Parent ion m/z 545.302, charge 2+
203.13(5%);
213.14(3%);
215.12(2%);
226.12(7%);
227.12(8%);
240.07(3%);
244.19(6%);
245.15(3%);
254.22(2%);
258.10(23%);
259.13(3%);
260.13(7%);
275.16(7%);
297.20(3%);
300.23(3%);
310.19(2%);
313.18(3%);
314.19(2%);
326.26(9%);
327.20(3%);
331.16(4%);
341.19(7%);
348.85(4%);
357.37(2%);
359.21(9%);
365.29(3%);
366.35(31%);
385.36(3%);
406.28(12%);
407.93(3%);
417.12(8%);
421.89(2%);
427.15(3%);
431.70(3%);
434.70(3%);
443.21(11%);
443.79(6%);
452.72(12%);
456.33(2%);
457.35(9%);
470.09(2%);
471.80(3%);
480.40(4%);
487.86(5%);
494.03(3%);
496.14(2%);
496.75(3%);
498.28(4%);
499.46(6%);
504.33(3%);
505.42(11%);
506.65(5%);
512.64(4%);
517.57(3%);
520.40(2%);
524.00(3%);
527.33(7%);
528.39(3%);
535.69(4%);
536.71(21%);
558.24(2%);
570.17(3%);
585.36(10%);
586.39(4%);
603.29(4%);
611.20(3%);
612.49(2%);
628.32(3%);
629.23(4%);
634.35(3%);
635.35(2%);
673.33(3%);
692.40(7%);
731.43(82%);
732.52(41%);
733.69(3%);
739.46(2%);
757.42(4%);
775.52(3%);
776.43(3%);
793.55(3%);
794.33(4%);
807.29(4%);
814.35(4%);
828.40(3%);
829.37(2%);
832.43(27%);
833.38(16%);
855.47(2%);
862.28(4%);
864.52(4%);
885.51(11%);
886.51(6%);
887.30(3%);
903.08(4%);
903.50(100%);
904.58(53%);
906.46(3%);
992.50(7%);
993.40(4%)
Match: SVATPEVMKK
Estimated confidence: very strong
Chemical formula: C47H84N12O15S
Share of listed intensity explained: 58%
Bonds covered: 7 of 9
Residues the ladder does not order: S1-V2
Fragment ions: 275.16 is y(2) +KK; 406.28 is y(3) +M; 505.42 is y(4) +V; 634.35 is y(5) +E; 731.43 is y(6) +P; 366.35 is y(6)²⁺; 832.43 is y(7) +T; 903.50 is y(8) +A; 452.72 is y(8)²⁺; 258.10 is b(3) +SVA; 359.21 is b(4) +T; 456.33 is b(5) +P; 585.36 is b(6) +E; 885.51 is y(8)-H2O; 240.07 is b(3)-H2O; 341.19 is b(4)-H2O; 586.39 is b(6) 13C; 732.52 is y(6) 13C; 833.38 is y(7) 13C; 904.58 is y(8) 13C

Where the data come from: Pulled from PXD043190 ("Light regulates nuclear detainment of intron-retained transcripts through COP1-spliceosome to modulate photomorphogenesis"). Organism: Arabidopsis thaliana. Conditions of this sample: genotype: DCS6 overexpression (YFP tag); treatment: immunoprecipitation bait DCS6 (YFP tag). Enzyme used for proteolysis: trypsin. Fragmentation: HCD; instrument: Orbitrap Fusion. Low-resolution MS/MS; allow 0.5 m/z on fragment masses.